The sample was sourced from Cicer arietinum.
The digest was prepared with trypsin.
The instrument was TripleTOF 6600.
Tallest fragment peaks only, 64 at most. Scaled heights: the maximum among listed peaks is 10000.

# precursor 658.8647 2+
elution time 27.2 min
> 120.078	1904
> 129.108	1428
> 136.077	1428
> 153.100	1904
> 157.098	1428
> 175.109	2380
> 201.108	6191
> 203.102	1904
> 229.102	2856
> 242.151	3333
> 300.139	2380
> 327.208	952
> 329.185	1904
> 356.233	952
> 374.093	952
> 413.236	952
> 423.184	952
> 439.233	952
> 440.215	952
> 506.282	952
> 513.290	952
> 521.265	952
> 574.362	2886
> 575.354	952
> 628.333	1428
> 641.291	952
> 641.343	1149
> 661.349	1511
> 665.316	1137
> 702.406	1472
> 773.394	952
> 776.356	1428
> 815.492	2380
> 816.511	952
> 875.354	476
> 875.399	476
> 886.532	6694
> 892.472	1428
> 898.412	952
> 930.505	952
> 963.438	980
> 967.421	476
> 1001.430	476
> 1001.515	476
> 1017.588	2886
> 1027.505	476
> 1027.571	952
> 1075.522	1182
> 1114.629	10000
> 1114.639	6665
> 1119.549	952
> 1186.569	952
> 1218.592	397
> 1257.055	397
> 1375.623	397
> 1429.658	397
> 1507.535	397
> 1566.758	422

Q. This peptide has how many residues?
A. Number of residues: 12.

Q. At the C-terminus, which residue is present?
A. Lysine, symbol K.

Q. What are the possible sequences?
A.
1. TTPMALQSIQVK - very strong

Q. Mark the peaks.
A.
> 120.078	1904 [?]
> 129.108	1428 [?]
> 136.077	1428 [?]
> 153.100	1904 [?]
> 157.098	1428 [?]
> 175.109	2380 [a(2)]
> 201.108	6191 [?]
> 203.102	1904 [b(2)]
> 229.102	2856 [?]
> 242.151	3333 [?]
> 300.139	2380 [?]
> 327.208	952 [?]
> 329.185	1904 [?]
> 356.233	952 [?]
> 374.093	952 [?]
> 413.236	952 [?]
> 423.184	952 [?]
> 439.233	952 [?]
> 440.215	952 [?]
> 506.282	952 [?]
> 513.290	952 [?]
> 521.265	952 [?]
> 574.362	2886 [y(5)]
> 575.354	952 [?]
> 628.333	1428 [?]
> 641.291	952 [?]
> 641.343	1149 [?]
> 661.349	1511 [?]
> 665.316	1137 [?]
> 702.406	1472 [y(6)]
> 773.394	952 [?]
> 776.356	1428 [?]
> 815.492	2380 [y(7)]
> 816.511	952 [?]
> 875.354	476 [?]
> 875.399	476 [?]
> 886.532	6694 [y(8)]
> 892.472	1428 [?]
> 898.412	952 [?]
> 930.505	952 [?]
> 963.438	980 [?]
> 967.421	476 [?]
> 1001.430	476 [?]
> 1001.515	476 [?]
> 1017.588	2886 [y(9)]
> 1027.505	476 [?]
> 1027.571	952 [?]
> 1075.522	1182 [?]
> 1114.629	10000 [y(10)]
> 1114.639	6665 [?]
> 1119.549	952 [?]
> 1186.569	952 [?]
> 1218.592	397 [?]
> 1257.055	397 [?]
> 1375.623	397 [?]
> 1429.658	397 [?]
> 1507.535	397 [?]
> 1566.758	422 [?]